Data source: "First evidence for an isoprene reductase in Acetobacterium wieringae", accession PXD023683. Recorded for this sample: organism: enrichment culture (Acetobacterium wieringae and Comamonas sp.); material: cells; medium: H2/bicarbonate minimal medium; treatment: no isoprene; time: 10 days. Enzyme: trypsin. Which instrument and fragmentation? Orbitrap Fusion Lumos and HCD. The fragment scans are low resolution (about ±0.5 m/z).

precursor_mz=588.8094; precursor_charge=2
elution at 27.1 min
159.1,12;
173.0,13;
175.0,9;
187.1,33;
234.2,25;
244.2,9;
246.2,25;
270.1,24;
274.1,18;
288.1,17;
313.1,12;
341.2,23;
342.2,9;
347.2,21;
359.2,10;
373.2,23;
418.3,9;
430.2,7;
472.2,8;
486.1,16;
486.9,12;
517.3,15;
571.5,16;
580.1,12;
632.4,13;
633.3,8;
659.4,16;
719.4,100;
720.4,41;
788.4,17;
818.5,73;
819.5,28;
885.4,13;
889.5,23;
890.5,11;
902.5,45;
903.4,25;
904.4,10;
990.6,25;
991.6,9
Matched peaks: 234.2 is y2 | 347.2 is y3 | 418.3 is y4 | 517.3 is y5 | 632.4 is y6 | 719.4 is y7 | 818.5 is y8 | 889.5 is y9 | 990.6 is y10 | 187.1 is b2 | 288.1 is b3 | 359.2 is b4 | 270.1 is b3-H2O | 341.2 is b4-H2O | 159.1 is a2 | 430.2 is a5 | 580.1 is parent-H2O^2 | 720.4 is y7 iso1 | 819.5 is y8 iso1 | 890.5 is y9 iso1 | 991.6 is y10 iso1
Rank 1: GETAVSDVAISK
P(correct): 0.99
Mods: none
Theoretical neutral mass: 1175.6034 Da
Precursor error: +0.7 ppm
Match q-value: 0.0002
Precursor neutral mass: 1175.604 Da
Order taken from the database: G1-E2, S11-K12